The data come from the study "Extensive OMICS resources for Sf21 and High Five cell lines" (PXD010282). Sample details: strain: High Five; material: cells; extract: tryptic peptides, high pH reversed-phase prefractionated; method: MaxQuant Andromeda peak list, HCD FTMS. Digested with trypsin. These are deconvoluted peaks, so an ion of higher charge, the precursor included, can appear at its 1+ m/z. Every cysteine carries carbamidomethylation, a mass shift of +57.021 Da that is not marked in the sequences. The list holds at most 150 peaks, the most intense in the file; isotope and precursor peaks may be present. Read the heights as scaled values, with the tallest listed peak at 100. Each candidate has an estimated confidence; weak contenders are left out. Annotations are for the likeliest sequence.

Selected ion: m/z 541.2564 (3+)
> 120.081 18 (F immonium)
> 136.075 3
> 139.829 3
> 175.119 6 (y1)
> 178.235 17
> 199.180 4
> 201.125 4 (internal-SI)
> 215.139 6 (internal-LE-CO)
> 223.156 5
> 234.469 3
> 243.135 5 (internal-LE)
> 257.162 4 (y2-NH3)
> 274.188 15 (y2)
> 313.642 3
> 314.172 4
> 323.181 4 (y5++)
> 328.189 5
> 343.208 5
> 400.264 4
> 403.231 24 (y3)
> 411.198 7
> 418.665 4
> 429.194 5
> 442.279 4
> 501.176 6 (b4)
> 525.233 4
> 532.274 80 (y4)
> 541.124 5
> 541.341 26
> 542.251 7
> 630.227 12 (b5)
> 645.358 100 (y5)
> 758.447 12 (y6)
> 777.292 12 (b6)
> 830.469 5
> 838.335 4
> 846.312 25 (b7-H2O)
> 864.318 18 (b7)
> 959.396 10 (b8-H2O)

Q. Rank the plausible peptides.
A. SM[+15.9949]HEEFSILEEVR - high

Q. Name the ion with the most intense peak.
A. The peak at m/z 645.358 is assigned to y5, which represents the last 5 residues (LEEVR), charge 1+.

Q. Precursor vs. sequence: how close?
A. We calculate m/z 541.2557, so the error is +1.2 ppm.

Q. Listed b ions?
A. b4, b5, b6 and b7.

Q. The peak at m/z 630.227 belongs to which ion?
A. The signal at m/z 630.227 is annotated b5: the first 5 residues (SMHEE), charge 1+.